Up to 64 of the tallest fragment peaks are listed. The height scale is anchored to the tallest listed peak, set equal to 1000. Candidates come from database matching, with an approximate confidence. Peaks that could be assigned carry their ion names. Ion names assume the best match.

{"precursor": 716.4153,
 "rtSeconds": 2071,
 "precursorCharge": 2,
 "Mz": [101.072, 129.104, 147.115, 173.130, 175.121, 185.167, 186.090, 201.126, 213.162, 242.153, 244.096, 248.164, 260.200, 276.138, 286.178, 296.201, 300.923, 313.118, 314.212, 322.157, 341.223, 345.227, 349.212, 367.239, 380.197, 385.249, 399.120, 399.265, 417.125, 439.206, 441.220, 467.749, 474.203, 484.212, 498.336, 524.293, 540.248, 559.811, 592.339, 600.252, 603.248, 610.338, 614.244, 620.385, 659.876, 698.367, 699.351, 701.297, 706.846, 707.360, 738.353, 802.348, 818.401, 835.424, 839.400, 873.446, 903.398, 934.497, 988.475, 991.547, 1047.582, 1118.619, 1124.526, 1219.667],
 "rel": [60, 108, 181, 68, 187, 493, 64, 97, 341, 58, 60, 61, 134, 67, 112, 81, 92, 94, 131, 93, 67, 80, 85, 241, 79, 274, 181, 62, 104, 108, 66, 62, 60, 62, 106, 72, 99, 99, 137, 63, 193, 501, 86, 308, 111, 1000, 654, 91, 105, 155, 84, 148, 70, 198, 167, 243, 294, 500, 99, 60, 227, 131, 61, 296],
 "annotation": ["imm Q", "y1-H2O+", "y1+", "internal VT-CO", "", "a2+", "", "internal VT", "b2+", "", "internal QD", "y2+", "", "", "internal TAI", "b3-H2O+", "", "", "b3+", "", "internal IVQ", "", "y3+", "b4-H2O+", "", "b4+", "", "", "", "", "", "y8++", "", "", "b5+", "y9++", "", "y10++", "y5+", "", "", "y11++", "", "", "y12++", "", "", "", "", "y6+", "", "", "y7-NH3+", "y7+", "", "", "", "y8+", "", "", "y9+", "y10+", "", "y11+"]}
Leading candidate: LVTAIVQDKDTTK
How sure: 99%
Mods: none
Molecular formula: C62H110N16O22
Calculated monoisotopic mass: 1430.7981 Da
Error: +12.6 ppm
Intensity explained: 49%
Cleavages seen: 11 of 12
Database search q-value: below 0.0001
Source protein: Cyclic-di-AMP receptor (C122C_1511, A0A9Q3SWJ5)
Organism: Leuconostoc gasicomitatum
Stretches of unproven order: K9-D10

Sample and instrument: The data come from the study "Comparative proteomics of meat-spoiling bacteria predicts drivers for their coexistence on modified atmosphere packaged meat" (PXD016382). Sample details: material: bacterial cells; medium: meat simulation medium; time: exponential growth phase. Digest: trypsin. The spectra come from Q Exactive HF-X, and fragmentation was by HCD.